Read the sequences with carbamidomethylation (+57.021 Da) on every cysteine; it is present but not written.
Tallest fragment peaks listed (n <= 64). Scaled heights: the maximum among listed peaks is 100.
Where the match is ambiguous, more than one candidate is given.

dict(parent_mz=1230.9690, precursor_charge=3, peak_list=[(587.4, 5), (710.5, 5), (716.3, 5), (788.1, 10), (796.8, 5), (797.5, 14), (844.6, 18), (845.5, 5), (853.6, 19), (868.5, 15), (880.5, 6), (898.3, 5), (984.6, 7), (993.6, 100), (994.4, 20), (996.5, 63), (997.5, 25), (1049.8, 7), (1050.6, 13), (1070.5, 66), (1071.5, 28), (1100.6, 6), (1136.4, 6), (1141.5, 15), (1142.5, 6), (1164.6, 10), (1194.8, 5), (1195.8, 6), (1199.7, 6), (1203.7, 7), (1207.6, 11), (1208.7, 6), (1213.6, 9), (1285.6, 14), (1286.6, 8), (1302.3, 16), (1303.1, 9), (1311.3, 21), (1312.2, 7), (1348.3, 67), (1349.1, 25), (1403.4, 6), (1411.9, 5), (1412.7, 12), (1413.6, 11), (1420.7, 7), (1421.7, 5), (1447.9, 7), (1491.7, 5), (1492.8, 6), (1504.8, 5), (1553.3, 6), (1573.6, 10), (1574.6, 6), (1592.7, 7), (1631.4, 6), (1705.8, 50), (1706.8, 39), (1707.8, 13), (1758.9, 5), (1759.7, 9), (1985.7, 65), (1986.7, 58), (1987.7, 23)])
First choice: no confident match
Precursor neutral mass: 3689.885 Da

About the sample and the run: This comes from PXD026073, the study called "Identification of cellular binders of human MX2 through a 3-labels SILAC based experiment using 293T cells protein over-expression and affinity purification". The sample was sourced from Homo sapiens. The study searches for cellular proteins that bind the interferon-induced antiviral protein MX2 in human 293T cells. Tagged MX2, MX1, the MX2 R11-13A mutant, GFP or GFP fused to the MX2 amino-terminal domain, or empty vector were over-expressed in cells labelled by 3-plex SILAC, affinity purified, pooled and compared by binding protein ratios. Conditions of this sample: strain: 293T; material: cell lysate; extract: streptavidin affinity purification. Enzyme: trypsin. The instrument in this experiment was LTQ Orbitrap Velos. The fragment scans are low resolution (about ±0.5 m/z).